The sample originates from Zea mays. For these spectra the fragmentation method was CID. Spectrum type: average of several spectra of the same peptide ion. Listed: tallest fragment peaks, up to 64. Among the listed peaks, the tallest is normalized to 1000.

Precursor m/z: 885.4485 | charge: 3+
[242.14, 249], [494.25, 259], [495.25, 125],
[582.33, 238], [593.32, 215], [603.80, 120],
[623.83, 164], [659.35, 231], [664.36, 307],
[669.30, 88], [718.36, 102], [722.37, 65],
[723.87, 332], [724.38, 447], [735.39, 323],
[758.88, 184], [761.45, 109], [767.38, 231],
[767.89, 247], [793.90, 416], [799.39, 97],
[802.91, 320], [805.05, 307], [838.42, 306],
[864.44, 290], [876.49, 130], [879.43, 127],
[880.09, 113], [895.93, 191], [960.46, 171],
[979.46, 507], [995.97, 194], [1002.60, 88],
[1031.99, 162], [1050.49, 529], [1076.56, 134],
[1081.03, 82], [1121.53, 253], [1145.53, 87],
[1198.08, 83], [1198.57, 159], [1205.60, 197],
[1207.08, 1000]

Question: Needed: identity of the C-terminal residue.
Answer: Lysine (K).

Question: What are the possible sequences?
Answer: {"LQPSRPPLLDEAESAADEAAVEAFK": 0.99}

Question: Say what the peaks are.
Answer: {"b(2)": 242.14, "y(4)": 494.25, "b(5)": 582.33, "y(5)": 593.32, "b(11)^2": 623.83, "b(12)^2": 659.35, "y(6)": 664.36, "y(13)^2": 669.30, "y(7)-NH3": 718.36, "b(13)^2": 723.87, "b(13)^2 M+1": 724.38, "y(7)": 735.39, "b(14)-NH3^2": 758.88, "b(14)^2": 767.38, "b(14)^2 M+1": 767.89, "b(15)-H2O^2": 793.90, "b(15)^2": 802.91, "y(23)^3": 805.05, "b(16)^2": 838.42, "y(8)": 864.44, "parent-H2O^3": 879.43, "b(17)^2": 895.93, "b(18)^2": 960.46, "y(9)": 979.46, "b(19)^2": 995.97, "b(9)": 1002.60, "y(10)": 1050.49, "b(21)^2": 1081.03, "y(11)": 1121.53, "b(22)^2": 1145.53, "y(23)-H2O^2": 1198.08, "y(23)-NH3^2": 1198.57, "y(23)^2": 1207.08}